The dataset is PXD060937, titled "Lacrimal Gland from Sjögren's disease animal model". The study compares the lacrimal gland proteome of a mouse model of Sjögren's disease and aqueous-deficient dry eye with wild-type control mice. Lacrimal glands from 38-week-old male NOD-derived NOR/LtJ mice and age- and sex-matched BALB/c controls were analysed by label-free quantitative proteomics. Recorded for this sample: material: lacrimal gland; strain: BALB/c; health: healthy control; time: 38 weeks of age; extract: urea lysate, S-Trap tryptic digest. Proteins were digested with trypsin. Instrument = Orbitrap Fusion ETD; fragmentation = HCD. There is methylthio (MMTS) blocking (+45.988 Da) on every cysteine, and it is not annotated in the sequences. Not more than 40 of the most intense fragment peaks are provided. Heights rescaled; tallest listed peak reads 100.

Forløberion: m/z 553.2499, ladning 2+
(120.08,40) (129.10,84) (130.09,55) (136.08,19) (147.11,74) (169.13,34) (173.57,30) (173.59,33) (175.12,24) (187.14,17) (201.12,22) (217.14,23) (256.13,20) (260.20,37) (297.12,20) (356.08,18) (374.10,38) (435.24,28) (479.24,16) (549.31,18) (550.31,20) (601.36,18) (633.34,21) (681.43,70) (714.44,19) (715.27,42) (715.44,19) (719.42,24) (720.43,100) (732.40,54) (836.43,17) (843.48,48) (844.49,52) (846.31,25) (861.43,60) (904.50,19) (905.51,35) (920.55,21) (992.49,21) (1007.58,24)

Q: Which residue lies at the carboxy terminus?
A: Lysine, written K.

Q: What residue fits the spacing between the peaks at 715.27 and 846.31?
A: The step is 131.04; methionine (M) has residue mass 131.04 and matches it.

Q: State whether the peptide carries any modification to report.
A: No, none to report.

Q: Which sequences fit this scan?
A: CSHVQNMIK
Match confidence: very strong
Alternative assignments: n/a

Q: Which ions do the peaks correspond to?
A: y_1-H2O (129.10); y_1 (147.11); y_1-NH3 (130.09); y_6 (732.40); b_6 (715.27); b_3 (374.10); y_2 (260.20); y_7²⁺ (435.24); b_7 (846.31); y_5 (633.34); b_3-H2O (356.08); int HVQN (479.24)

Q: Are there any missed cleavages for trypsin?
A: The peptide contains none.

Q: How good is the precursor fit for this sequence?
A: The expected m/z is 553.2512, making the error -2.3 ppm.

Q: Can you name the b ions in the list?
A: b3, b6 and b7.